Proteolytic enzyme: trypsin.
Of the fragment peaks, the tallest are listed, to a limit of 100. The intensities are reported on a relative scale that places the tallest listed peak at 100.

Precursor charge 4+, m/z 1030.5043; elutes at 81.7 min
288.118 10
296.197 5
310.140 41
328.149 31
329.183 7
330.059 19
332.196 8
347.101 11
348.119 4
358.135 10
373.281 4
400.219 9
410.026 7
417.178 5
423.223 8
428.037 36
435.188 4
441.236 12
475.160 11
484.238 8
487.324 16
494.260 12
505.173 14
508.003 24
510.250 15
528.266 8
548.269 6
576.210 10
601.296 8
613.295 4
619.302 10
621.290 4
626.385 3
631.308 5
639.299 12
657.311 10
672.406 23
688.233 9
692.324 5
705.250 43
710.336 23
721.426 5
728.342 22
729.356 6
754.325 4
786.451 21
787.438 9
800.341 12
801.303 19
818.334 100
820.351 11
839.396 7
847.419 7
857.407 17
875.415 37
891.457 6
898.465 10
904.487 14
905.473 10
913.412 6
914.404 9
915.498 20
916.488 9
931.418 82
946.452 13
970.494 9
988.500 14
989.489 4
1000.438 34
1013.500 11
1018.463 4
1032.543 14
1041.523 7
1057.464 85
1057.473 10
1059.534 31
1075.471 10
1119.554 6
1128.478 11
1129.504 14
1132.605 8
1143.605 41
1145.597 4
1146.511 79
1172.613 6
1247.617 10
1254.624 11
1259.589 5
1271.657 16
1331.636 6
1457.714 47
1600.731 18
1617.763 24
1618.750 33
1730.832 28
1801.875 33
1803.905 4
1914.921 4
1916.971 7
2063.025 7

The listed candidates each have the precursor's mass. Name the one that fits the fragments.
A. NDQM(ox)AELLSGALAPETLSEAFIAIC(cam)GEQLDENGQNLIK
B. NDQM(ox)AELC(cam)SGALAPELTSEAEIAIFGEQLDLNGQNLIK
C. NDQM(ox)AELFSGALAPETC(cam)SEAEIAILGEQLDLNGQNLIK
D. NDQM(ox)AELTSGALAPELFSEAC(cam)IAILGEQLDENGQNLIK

NDQM(ox)AELLSGALAPETLSEAFIAIC(cam)GEQLDENGQNLIK, listed as A. The b and y ion matches total 22 for A, 9 for B, 9 for C and 14 for D.

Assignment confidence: 0.99
Explained peaks: 288.118 is internal SEA; 310.140 is internal PET-H2O; 328.149 is internal PET; 329.183 is internal LSGA; 332.196 is internal AFI; 347.101 is internal C(cam)GE; 348.119 is internal M(ox)AE; 358.135 is b3; 373.281 is y3; 435.188 is internal SEAF; 441.236 is internal PETL; 475.160 is internal C(cam)GEQ; 487.324 is y4; 505.173 is b4; 528.266 is internal PETLS; 576.210 is b5; 657.311 is internal PETLSE; 672.406 is y6; 688.233 is b6-NH3; 705.250 is b6; 729.356 is y13²⁺; 786.451 is y7; 801.303 is b7-NH3; 818.334 is b7; 857.407 is y15-NH3²⁺; 898.465 is y8-NH3; 913.412 is b8-H2O; 914.404 is b8-NH3; 915.498 is y8; 931.418 is b8; 1000.438 is b9-H2O; 1013.500 is y9-NH3; 1018.463 is b9; 1057.464 is b10-H2O; 1075.471 is b10; 1128.478 is b11-H2O; 1129.504 is b11-NH3; 1143.605 is y10; 1146.511 is b11; 1254.624 is y11-NH3; 1259.589 is b12; 1271.657 is y11; 1457.714 is y13; 1600.731 is y14-NH3; 1617.763 is y14; 1730.832 is y15; 1801.875 is y16